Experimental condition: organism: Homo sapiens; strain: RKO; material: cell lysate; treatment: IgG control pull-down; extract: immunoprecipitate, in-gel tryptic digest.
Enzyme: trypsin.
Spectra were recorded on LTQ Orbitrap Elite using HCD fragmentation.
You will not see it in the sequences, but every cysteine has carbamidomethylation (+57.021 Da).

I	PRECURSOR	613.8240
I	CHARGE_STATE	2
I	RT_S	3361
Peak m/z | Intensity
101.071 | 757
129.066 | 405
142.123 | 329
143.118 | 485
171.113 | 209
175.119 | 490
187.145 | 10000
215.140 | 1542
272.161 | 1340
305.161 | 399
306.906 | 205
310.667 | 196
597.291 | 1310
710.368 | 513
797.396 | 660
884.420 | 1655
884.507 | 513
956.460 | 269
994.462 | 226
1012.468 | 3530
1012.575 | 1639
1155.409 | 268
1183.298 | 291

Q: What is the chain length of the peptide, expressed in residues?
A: A total of 12 residues.

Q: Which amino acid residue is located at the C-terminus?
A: Residue: arginine (R).

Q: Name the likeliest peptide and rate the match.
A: TLGASSITSSFR (confidence 99%)

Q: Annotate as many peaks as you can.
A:
ion	m/z
int(GA-CO)	101.071
int(GA)	129.066
int(LG-CO)	143.118
int(LG)	171.113
y(1)	175.119
a(2)	187.145
b(2)	215.140
b(3)	272.161
y(2)-NH3	305.161
y(5)	597.291
y(6)	710.368
y(7)	797.396
y(8)	884.420
y(10)-H2O	994.462
y(10)	1012.468

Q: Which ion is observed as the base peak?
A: The m/z 187.145 peak is a(2), meaning the first 2 residues (TL), charge 1+, minus CO.